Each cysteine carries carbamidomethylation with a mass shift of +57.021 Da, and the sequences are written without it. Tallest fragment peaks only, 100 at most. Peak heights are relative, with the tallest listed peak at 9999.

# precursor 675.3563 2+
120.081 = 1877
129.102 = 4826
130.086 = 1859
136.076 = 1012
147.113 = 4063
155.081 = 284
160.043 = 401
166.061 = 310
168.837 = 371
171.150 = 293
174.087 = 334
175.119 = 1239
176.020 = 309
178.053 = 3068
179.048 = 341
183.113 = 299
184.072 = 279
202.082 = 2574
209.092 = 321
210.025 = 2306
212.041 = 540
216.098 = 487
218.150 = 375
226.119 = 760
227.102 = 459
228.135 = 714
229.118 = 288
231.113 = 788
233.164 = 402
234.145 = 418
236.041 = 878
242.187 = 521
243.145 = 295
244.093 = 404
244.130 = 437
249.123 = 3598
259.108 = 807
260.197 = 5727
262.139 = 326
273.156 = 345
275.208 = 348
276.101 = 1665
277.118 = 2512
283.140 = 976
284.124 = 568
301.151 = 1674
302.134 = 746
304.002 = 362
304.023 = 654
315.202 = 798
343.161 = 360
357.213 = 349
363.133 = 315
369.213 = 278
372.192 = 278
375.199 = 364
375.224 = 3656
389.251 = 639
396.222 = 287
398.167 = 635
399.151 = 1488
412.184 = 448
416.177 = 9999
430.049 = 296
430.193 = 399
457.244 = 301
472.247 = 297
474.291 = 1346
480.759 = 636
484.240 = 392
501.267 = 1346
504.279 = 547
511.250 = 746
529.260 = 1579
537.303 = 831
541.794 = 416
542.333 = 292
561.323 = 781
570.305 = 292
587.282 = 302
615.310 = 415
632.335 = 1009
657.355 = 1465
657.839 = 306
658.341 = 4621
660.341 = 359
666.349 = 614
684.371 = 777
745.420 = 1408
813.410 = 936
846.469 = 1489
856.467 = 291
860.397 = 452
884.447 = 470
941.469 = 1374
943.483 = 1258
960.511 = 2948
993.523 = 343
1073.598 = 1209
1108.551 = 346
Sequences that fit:
* EFINTLQDNKK (prob. 99%)
Mods: none | Theoretical neutral mass: 1348.6987 Da | Error: -0.5 ppm | Intensity explained: 32% | Cleavages seen: 9 of 10 | Protein match: Piwi-like protein 3 (PIWIL3, Q7Z3Z3) | Position in protein: 438-448 | Observed mass: 1348.698 Da
Marked peaks: 120.081 [Imm-F]; 129.102 [y1-18]; 130.086 [y1-17]; 147.113 [y1]; 249.123 [a2]; 259.108 [b2-18]; 275.208 [y2]; 277.118 [b2]; 372.192 [b3-18]; 389.251 [y3]; 457.244 [int NTLQ]; 472.247 [y8-17^2]; 480.759 [y8^2]; 504.279 [y4]; 537.303 [y9^2]; 587.282 [b5-18]; 615.310 [y5-17]; 632.335 [y5]; 666.349 [parent-18^2]; 745.420 [y6]; 846.469 [y7]; 943.483 [y8-17]; 960.511 [y8]; 1073.598 [y9]

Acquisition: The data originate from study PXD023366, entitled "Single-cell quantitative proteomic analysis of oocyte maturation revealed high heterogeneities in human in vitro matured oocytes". organism=Homo sapiens. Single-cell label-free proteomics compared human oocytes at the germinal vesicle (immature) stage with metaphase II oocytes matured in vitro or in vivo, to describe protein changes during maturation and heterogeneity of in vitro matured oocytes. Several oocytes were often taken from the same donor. Recorded for this sample: material: oocyte (single cell); time: metaphase II; treatment: in vitro maturation. Proteins were subjected to digestion with trypsin. Instrument and fragmentation method: Q Exactive HF, HCD.